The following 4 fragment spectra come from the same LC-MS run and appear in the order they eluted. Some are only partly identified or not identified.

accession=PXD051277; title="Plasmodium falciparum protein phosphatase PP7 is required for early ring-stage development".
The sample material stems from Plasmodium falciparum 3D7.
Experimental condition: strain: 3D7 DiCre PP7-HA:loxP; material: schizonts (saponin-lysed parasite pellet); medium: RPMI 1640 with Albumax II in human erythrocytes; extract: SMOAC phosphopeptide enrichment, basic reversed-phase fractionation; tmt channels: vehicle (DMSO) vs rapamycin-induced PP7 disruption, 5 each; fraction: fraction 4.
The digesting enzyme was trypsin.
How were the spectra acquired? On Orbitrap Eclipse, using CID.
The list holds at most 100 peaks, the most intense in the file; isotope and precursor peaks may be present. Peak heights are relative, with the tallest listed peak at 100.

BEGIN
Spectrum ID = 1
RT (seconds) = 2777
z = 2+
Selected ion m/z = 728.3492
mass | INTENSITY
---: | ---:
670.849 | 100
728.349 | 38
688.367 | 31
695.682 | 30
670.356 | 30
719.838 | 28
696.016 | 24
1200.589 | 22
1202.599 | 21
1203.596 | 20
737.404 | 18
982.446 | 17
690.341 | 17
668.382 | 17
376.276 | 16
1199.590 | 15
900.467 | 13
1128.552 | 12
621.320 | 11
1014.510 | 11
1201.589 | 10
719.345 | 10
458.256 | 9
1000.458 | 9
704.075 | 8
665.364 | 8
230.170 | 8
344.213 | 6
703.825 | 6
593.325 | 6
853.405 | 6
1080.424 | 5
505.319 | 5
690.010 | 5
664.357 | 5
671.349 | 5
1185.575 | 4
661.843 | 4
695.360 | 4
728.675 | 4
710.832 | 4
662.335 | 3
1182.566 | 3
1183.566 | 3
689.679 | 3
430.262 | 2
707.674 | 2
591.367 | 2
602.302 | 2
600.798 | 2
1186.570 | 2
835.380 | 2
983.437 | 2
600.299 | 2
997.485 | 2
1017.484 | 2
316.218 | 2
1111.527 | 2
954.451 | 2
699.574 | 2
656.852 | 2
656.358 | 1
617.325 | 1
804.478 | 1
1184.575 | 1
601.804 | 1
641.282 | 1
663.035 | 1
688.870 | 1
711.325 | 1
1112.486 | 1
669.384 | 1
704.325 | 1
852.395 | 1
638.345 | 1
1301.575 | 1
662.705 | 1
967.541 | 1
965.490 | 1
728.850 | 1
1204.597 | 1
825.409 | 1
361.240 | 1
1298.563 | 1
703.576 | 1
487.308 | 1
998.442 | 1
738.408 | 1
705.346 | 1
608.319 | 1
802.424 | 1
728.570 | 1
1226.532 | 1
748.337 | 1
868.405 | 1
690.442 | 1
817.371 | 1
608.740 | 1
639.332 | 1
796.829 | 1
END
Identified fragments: 376.276 y1, 505.319 y2, 668.382 y3, 835.380 y4, 998.442 y5, 1112.486 y6, 344.213 b1, 458.256 b2, 621.320 b3, 1080.424 b6, 487.308 y2-H2O, 737.404 y4-H3PO4, 817.371 y4-H2O, 900.467 y5-H3PO4, 1014.510 y6-H3PO4, 690.341 b4-H3PO4, 853.405 b5-H3PO4, 982.446 b6-H3PO4, 316.218 a1, 430.262 a2, 593.325 a3, 719.345 p-H2O++, 719.838 p-NH3++, 728.349 p++, 230.170 intact tag, 669.384 y3 isotope, 728.850 p++ isotope, 738.408 y4-H3PO4 isotope
Candidate peptides:
* (tmt)-NNYS(ph)YEK(tmt)	very strong, 99%
Intensity explained: 36%
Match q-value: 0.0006

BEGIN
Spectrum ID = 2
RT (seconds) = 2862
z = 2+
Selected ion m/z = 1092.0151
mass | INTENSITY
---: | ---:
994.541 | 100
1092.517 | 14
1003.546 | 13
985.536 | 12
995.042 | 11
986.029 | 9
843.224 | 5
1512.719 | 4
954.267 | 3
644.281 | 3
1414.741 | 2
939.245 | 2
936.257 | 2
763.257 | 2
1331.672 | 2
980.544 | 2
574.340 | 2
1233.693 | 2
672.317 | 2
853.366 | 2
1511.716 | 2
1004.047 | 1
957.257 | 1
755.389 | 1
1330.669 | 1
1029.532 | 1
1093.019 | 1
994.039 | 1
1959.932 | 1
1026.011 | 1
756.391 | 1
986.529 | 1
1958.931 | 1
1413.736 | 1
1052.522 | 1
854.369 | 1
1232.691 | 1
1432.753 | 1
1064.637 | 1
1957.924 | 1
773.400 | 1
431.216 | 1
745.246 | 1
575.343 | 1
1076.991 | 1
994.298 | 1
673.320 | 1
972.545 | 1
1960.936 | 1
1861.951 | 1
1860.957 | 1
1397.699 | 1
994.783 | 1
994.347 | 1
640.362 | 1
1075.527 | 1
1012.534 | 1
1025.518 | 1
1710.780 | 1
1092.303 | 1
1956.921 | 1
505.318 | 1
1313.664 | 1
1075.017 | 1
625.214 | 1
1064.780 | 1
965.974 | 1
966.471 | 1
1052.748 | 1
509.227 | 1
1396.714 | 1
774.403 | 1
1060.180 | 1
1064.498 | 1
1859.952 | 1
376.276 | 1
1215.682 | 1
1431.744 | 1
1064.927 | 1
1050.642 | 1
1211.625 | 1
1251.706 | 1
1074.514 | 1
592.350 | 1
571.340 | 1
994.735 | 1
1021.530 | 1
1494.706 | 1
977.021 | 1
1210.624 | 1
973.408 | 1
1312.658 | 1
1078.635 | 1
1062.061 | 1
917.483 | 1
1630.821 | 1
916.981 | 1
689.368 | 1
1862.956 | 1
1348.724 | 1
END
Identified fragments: 376.276 y1, 505.318 y2, 672.317 y3, 973.408 y6, 1330.669 y7, 571.340 b3, 853.366 b5, 1210.624 b6, 1396.714 b8, 1511.716 b9, 574.340 y3-H3PO4, 689.368 y4-H3PO4, 1232.691 y7-H3PO4, 1312.658 y7-H2O, 1313.664 y7-NH3, 640.362 b4-H3PO4, 755.389 b5-H3PO4, 1413.736 b9-H3PO4, 1494.706 b9-NH3, 575.343 y3-H3PO4 isotope, 673.320 y3 isotope, 756.391 b5-H3PO4 isotope, 854.369 b5 isotope, 1211.625 b6 isotope
Candidate peptides:
* (tmt)-NINS(ph)DK(tmt)GEDS(ph)EK(tmt)	weak, 60%
* another sequence or form	weak, 40%

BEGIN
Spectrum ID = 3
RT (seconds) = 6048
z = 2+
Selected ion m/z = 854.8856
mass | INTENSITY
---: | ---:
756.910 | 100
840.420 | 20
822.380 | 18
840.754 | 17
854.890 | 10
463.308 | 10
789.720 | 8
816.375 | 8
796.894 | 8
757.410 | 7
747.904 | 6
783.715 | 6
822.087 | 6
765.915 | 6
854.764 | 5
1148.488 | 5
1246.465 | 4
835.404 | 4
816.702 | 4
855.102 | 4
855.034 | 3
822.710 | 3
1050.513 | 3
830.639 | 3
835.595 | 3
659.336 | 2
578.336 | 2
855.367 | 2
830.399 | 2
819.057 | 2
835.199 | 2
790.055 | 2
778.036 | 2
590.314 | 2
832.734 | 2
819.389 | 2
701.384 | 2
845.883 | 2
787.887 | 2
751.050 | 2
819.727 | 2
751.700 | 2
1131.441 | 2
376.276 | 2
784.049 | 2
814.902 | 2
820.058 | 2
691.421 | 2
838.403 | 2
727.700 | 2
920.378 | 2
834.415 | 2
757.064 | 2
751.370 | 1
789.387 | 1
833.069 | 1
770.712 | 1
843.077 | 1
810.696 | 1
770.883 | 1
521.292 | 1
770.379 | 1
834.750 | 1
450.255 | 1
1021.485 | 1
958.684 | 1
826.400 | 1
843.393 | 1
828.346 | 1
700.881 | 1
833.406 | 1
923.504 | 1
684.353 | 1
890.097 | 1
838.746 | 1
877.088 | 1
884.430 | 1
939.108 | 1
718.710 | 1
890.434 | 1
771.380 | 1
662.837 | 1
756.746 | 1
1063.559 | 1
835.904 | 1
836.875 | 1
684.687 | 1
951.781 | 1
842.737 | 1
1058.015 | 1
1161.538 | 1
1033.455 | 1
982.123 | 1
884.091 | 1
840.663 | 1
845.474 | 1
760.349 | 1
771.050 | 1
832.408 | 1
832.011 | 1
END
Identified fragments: 376.276 y1, 463.308 y2, 578.336 y3, 691.421 y4, 1021.485 y6, 450.255 b2, 521.292 b3, 1131.441 b7, 1246.465 b8, 923.504 y6-H3PO4, 1161.538 y8-H3PO4, 590.314 b4-H3PO4, 920.378 b6-H3PO4, 1033.455 b7-H3PO4, 1148.488 b8-H3PO4, 845.883 p-H2O++, 854.890 p++
Candidate peptides:
* (tmt)-GYAS(ph)S(ph)YLDSK(tmt)	strong, 90%
Intensity explained: 13%
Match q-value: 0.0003
Protein's organism: Plasmodium falciparum

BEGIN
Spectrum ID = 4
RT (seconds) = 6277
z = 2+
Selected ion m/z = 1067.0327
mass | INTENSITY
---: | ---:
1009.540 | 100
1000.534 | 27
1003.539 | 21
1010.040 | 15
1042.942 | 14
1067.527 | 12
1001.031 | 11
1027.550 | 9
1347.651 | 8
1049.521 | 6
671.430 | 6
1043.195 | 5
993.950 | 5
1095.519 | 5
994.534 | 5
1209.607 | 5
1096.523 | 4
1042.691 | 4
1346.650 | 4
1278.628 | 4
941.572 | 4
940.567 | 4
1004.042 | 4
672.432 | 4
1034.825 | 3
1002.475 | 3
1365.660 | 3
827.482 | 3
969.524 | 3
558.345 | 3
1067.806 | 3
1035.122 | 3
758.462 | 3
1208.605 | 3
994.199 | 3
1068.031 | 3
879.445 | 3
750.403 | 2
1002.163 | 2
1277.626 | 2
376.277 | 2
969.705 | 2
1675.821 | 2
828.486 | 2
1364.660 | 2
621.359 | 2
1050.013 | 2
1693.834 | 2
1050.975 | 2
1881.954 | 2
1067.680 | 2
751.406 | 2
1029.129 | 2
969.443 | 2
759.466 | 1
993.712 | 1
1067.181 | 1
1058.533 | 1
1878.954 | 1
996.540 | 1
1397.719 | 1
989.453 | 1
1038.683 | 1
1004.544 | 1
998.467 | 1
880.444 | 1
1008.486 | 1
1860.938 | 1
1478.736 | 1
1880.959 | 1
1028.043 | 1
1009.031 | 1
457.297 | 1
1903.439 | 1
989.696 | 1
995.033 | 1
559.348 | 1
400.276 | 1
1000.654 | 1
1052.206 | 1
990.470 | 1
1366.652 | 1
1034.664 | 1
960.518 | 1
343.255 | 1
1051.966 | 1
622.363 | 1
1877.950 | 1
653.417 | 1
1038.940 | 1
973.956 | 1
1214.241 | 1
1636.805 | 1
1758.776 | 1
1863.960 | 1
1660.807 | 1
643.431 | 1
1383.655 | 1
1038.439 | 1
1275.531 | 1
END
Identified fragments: 376.277 y1, 621.359 y3, 750.403 y4, 879.445 y5, 1008.486 y6, 1095.519 y7, 1208.605 y8, 343.255 b1, 400.276 b2, 457.297 b3, 558.345 b4, 671.430 b5, 758.462 b6, 1383.655 b11, 990.470 y6-H2O, 1277.626 y9-H3PO4, 1364.660 y10-H3PO4, 653.417 b5-H2O, 827.482 b7-H3PO4, 940.567 b8-H3PO4, 1365.660 b11-H2O, 643.431 a5, 559.348 b4 isotope, 622.363 y3 isotope, 672.432 b5 isotope, 751.406 y4 isotope, 759.466 b6 isotope, 828.486 b7-H3PO4 isotope, 880.444 y5 isotope, 941.572 b8-H3PO4 isotope, 1096.523 y7 isotope, 1366.652 b11-H2O isotope
Candidate peptides:
* (tmt)-LGGTISS(ph)ISEEEMNK(tmt)	very strong, 98%
Intensity explained: 18%
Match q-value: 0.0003
Protein's organism: Plasmodium falciparum